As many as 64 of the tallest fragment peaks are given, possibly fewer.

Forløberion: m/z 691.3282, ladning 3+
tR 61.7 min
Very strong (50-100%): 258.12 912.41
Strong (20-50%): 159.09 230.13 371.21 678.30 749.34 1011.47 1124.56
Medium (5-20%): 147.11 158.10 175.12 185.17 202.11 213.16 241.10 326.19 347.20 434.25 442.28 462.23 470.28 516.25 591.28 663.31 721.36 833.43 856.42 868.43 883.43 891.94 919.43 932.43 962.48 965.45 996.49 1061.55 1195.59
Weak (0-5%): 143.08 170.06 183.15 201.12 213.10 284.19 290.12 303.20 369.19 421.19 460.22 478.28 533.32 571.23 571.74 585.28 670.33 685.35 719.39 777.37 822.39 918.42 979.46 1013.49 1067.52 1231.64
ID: AAM[+15.9949]ANNDHGLVENWVMGVK 99%
Formula: C88H138N26O28S2
Theoretical neutral mass: 2070.9615 Da
Precursor error: +0.6 ppm
Backbone bonds with an ion: 12 of 18
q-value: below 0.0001
Taxon: Ectocarpus siliculosus
Measured neutral mass: 2070.963 Da
Peaks accounted for: immonium W at 159.09 | y16²⁺ at 891.94 | y8 at 962.48 | y4 at 434.25 | y1 at 147.11 | y15²⁺ at 856.42 | y17²⁺ at 965.45 | y7 at 833.43 | y9 at 1061.55 | y16-NH3²⁺ at 883.43 | b6-H2O at 571.23 | b3 at 290.12 | b2 at 143.08 | y3 at 303.20 | y5 at 533.32 | y11 at 1231.64 | y6 at 719.39
Probable co-eluting peptide: WALVYASEDATR (2+), giving y1 at 175.12 | b2 at 258.12 | y3 at 347.20 | b3 at 371.21 | y4 at 462.23 | b4 at 470.28 | y5 at 591.28 | y6 at 678.30 | y7 at 749.34 | y8 at 912.41 | y9 at 1011.47 | y10 at 1124.56 | y11 at 1195.59

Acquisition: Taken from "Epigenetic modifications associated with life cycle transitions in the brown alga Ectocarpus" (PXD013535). Species sampled: Ectocarpus siliculosus. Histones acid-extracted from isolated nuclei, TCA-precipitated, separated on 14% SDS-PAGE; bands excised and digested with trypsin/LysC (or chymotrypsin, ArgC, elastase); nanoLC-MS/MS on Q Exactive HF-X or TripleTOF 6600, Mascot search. Experimental condition: strain: Ec32; material: histones from isolated nuclei; extract: acid-extracted histones, SDS-PAGE gel band, protease digest. The digest was prepared with trypsin. Fragment spectra were generated by HCD and measured on Q Exactive HF-X.